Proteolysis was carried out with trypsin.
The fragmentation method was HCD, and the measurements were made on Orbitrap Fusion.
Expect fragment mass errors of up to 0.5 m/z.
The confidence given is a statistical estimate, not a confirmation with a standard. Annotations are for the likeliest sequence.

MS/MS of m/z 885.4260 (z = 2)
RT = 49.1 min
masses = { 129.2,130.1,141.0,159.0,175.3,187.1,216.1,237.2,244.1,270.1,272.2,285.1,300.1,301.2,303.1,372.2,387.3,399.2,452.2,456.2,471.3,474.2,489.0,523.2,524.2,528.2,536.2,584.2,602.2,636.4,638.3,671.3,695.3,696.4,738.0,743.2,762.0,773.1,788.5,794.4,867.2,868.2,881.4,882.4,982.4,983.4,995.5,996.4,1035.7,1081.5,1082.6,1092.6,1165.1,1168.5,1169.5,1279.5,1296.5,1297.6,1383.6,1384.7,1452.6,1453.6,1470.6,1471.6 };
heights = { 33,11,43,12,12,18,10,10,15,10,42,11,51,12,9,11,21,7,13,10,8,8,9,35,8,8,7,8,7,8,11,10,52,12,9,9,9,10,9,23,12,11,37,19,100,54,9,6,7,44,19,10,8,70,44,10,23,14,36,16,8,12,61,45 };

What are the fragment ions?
[(175.3, "y1"), (452.2, "y3"), (523.2, "y4"), (638.3, "y5"), (695.3, "y6"), (794.4, "y7"), (881.4, "y8"), (982.4, "y9"), (1081.5, "y10"), (1168.5, "y11"), (1296.5, "y12"), (1383.6, "y13"), (1470.6, "y14"), (300.1, "b2"), (387.3, "b3"), (474.2, "b4"), (602.2, "b5"), (788.5, "b7"), (1279.5, "y12-NH3"), (1452.6, "y14-H2O"), (456.2, "b4-H2O"), (584.2, "b5-H2O"), (671.3, "b6-H2O"), (272.2, "a2"), (1453.6, "y14-NH3 or a14"), (159.0, "imm. W"), (524.2, "y4 M+1"), (696.4, "y6 M+1"), (882.4, "y8 M+1"), (983.4, "y9 M+1"), (1082.6, "y10 M+1"), (1169.5, "y11 M+1"), (1297.6, "y12 M+1"), (1384.7, "y13 M+1"), (1471.6, "y14 M+1")]

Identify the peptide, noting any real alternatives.
1) LWSSQSVTSVGDAYNR	0.99

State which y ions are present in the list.
y1, y3, y4, y5, y6, y7, y8, y9, y10, y11, y12, y13 and y14.

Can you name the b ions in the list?
b2, b3, b4, b5 and b7.

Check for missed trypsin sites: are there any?
No.

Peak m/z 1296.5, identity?
m/z 1296.5 represents y12, namely the last 12 residues (QSVTSVGDAYNR), charge 1+.